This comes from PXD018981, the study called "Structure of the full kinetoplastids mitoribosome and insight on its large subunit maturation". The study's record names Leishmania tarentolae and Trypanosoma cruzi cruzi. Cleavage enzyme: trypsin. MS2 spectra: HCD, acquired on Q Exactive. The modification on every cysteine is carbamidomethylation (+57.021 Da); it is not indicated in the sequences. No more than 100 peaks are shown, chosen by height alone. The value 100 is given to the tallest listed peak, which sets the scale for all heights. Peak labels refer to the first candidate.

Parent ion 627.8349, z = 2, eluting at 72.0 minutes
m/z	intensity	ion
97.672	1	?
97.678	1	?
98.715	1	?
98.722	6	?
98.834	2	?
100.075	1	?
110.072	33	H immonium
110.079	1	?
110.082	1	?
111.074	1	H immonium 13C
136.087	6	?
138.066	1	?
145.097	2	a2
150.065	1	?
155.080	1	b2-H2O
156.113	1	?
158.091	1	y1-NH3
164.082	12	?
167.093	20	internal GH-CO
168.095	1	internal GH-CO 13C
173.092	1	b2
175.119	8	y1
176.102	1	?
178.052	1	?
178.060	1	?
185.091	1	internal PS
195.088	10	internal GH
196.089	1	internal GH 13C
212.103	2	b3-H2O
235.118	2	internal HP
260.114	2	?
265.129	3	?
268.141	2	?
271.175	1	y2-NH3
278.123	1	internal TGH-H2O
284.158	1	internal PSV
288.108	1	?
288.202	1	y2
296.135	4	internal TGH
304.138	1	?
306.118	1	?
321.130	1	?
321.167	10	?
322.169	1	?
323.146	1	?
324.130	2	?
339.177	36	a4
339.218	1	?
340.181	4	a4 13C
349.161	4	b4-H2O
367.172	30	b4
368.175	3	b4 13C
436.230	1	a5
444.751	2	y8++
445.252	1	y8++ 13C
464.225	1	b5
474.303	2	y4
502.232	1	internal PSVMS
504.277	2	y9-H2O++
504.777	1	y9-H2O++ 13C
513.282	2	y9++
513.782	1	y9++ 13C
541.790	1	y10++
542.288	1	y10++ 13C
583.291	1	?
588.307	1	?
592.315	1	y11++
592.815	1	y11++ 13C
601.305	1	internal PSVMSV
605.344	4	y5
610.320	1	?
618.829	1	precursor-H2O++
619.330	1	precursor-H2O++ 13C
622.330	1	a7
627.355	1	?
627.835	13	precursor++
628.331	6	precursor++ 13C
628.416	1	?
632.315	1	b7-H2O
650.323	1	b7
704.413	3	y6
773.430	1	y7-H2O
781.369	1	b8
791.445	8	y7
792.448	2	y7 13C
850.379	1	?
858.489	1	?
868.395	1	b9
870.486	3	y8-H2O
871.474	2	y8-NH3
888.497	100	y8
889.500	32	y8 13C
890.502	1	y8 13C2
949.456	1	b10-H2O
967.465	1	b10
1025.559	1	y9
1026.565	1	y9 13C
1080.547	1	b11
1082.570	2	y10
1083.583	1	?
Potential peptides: {"ATGHPSVMSVLR": "99%"}
Mods: none | Molecular formula: C53H91N17O16S | Explained intensity: 85% | Bonds covered: 11 of 11 | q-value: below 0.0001 | Protein's organism: Leishmania tarentolae | Observed mass: 1253.655 Da | Order not shown by the fragments: none